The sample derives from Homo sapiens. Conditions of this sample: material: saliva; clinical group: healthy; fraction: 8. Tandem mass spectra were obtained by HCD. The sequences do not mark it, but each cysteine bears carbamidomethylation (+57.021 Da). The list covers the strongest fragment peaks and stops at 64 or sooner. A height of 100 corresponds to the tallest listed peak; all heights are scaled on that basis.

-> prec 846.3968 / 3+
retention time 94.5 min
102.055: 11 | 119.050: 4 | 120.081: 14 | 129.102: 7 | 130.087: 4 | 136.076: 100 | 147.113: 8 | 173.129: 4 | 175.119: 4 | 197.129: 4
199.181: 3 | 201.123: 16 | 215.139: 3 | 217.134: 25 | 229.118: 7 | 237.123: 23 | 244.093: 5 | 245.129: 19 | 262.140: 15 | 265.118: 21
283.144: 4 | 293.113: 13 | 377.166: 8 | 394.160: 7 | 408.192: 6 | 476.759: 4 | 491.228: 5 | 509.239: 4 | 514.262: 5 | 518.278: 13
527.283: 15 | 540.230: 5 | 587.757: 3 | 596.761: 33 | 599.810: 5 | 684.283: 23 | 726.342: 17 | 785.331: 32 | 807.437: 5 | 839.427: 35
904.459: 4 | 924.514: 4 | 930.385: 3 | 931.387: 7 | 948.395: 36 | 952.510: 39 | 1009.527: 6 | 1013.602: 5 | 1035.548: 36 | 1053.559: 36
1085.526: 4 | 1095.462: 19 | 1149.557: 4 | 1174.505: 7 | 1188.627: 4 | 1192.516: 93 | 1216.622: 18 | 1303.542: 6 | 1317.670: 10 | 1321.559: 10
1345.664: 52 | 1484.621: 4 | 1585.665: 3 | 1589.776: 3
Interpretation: DIERPDLITYEPFYTSGYDDK (0.99)
Mods: none
Calculated monoisotopic mass: 2536.1646 Da
Precursor mass error: +1.6 ppm
Intensity explained: 93%
Source protein: Actin-binding LIM protein 1 (ABLIM1, O14639)
Protein positions: 397-417
Species: Homo sapiens
Measured neutral mass: 2536.169 Da
Ion assignments: y1 = 147.113, y2 = 262.140, y3 = 377.166, y4 = 540.230, y6 = 684.283, y7 = 785.331, y8 = 948.395, y9 = 1095.462, y10 = 1192.516, y10^2+ = 596.761, y11 = 1321.559, y12 = 1484.621, y13 = 1585.665, b2 = 229.118, b4 = 514.262, b6 = 726.342, b7 = 839.427, b8 = 952.510, b8^2+ = 476.759, b9 = 1053.559, b9^2+ = 527.283, b10 = 1216.622, b11 = 1345.664, b13 = 1589.776, y1-18 = 129.102, y1-17 = 130.087, y8-18 = 930.385, y10-18 = 1174.505, y10-18^2+ = 587.757, y11-18 = 1303.542, b9-18 = 1035.548, b9-18^2+ = 518.278, b10-18^2+ = 599.810, a2 = 201.123, a8 = 924.514, a10 = 1188.627, a11 = 1317.670, internal IT-18 = 197.129, internal IT = 215.139, internal PF-28 = 217.134, internal TY-28 = 237.123, internal PF = 245.129, internal TY = 265.118, internal YE = 293.113, internal TYE = 394.160, internal PFY = 408.192, internal PFYT = 509.239, immonium E = 102.055, immonium F = 120.081, immonium Y = 136.076